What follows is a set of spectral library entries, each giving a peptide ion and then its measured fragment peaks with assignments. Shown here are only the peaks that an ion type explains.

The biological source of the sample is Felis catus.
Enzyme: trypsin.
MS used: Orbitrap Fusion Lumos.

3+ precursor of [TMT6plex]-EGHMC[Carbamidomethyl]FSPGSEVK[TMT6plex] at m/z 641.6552
(104.052, 12) = Imm-M
(133.042, 9) = Imm-C(cam)
(230.169, 18) = intact tag
(242.112, 7) = int(SPG)
(277.149, 32) = b3^2
(342.670, 19) = b4^2
(371.155, 7) = int(PGSE)
(376.275, 51) = y1
(416.233, 11) = b2
(422.685, 59) = b5^2
(423.249, 23) = y6^2
(475.343, 35) = y2
(496.219, 8) = b6^2
(525.297, 16) = a3
(530.729, 27) = b7-H2O^2
(539.735, 13) = b7^2
(553.292, 71) = b3
(604.385, 15) = y3
(656.337, 8) = a4
(684.331, 35) = b4
(691.417, 25) = y4
(748.438, 47) = y5
(816.366, 7) = a5
(844.362, 13) = b5
(845.490, 100) = y6
(932.521, 21) = y7
(963.433, 12) = a6
(991.430, 11) = b6
(1050.467, 9) = a7
(1060.450, 11) = b7-H2O
(1078.460, 13) = b7
(1079.590, 7) = y8
Probability correct: 99%